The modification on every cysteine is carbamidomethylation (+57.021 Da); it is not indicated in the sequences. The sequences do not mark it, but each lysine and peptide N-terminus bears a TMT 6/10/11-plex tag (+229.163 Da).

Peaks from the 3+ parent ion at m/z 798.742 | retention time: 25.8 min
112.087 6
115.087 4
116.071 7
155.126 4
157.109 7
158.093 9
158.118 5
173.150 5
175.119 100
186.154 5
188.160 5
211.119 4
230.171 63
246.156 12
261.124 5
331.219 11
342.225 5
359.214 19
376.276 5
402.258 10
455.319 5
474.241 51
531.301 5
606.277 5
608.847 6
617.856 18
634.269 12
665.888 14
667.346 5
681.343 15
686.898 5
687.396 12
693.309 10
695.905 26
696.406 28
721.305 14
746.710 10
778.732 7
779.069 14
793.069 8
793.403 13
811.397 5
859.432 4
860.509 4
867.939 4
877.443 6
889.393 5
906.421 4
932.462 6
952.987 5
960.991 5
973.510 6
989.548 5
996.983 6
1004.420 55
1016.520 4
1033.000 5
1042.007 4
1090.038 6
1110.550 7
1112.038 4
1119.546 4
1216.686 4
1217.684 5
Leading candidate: EDCSPADKPYIEEARR
Estimated confidence: very high, 99%
Elemental formula: C96[13C]8H166N26[15N]2O34S | Share of listed intensity explained: 73% | Bonds covered: 13 of 15 | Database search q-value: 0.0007
Annotation: 112.09 -> immonium R-NH3; 157.11 -> y1-H2O; 158.09 -> y1-NH3; 175.12 -> y1; 230.17 -> cleaved tag; 261.12 -> internal PY; 331.22 -> y2; 359.21 -> b1; 402.26 -> y3; 455.32 -> internal KP; 474.24 -> b2; 531.30 -> y4; 606.28 -> a3; 634.27 -> b3; 681.34 -> b8++; 686.90 -> y9-H2O++; 687.40 -> y9-NH3++; 693.31 -> a4; 695.91 -> y9++; 696.41 -> y9++ isotope; 721.31 -> b4; 793.07 -> prec-NH3+++; 793.40 -> prec-NH3+++ isotope; 811.40 -> b10++; 859.43 -> b11-NH3++; 867.94 -> b11++; 889.39 -> b6; 932.46 -> b12++; 960.99 -> y14++; 996.98 -> b13++; 1004.42 -> b7; 1016.52 -> y8-NH3; 1110.55 -> b15++

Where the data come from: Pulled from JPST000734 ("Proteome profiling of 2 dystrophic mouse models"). Source species: Mus musculus. Sample conditions: strain: C57BL/6 background; material: tibialis anterior muscle; health: mixed: healthy and Duchenne muscular dystrophy models; time: 80 weeks of age; multiplexed genotypes: wild type, mdx, mdx52 (3 mice each); fraction: IEF fraction 43. The proteins were cleaved with trypsin. Spectra were acquired by HCD fragmentation; the instrument was Q Exactive.